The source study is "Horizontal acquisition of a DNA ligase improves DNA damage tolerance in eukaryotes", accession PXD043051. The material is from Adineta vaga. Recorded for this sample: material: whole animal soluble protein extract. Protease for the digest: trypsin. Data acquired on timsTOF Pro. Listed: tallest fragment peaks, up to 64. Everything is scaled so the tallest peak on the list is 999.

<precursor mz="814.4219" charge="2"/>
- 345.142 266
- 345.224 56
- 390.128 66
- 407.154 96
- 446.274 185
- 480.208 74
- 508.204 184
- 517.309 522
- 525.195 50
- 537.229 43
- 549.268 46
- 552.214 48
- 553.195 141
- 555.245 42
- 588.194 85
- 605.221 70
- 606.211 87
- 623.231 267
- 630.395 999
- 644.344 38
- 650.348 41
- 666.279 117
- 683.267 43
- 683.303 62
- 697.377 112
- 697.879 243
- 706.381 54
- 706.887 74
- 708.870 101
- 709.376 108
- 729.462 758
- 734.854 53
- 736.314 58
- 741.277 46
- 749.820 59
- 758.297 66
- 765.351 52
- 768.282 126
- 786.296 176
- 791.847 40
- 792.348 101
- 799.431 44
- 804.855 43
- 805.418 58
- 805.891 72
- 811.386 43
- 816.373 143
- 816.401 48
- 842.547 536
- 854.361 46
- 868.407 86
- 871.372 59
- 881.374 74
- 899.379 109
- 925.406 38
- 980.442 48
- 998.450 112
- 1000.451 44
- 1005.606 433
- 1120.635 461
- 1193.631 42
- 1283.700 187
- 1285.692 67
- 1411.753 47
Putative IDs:
1. SEQYDYLVLATGLR (99%)
Mods: none; Mass error: +2.4 ppm; Share of listed intensity explained: 72%; Bonds covered: 10 of 13; Measured neutral mass: 1626.829 Da
Ions assigned: 345.142 (b3); 345.224 (y3); 407.154 (QYD internal); 446.274 (y4); 480.208 (a4); 508.204 (b4); 517.309 (y5); 555.245 (YDYL internal); 605.221 (b5-18); 606.211 (b5-17); 623.231 (b5); 630.395 (y6); 697.377 (y12-18^2+); 706.381 (y12^2+); 706.887 (y12^2+ isotope); 729.462 (y7); 758.297 (a6); 768.282 (b6-18); 786.296 (b6); 805.418 (precursor-18^2+); 842.547 (y8); 881.374 (b7-18); 899.379 (b7); 980.442 (b8-18); 998.450 (b8); 1005.606 (y9); 1120.635 (y10); 1283.700 (y11); 1411.753 (y12)